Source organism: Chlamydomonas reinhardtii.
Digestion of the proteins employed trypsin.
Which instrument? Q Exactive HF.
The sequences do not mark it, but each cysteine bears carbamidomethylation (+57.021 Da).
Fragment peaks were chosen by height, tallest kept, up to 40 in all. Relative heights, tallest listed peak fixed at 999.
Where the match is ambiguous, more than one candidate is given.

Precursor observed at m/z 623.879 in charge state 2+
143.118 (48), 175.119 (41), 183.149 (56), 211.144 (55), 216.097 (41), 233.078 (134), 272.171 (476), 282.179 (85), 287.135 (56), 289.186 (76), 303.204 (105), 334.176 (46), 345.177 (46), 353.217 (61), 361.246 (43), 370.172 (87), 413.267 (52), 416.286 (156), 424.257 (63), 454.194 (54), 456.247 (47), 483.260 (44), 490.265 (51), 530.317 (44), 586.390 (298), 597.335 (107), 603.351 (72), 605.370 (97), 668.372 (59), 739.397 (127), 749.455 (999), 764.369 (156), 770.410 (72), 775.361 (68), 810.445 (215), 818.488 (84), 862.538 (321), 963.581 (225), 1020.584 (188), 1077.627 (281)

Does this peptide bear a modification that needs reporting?
No modification to report.

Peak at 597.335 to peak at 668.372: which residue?
It works out to 71.037, which fits alanine (A) (residue mass 71.037).

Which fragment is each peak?
175.119 y1 +R; 272.171 y2 +P; 597.335 y5 +PLD; 668.372 y6 +A; 810.445 y8 +AA; 1020.584 y10 +PL; 370.172 y3-17; 483.260 y4-17; 282.179 internal PLA; 353.217 internal PLAA; 424.257 internal PLAAA

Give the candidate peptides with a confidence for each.
ILPLAAAPLDPR, probability 99%

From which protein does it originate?
thiamine phosphate synthase (CHLRE_08g365600v5, A0A2K3DGU0), residues 544 to 555.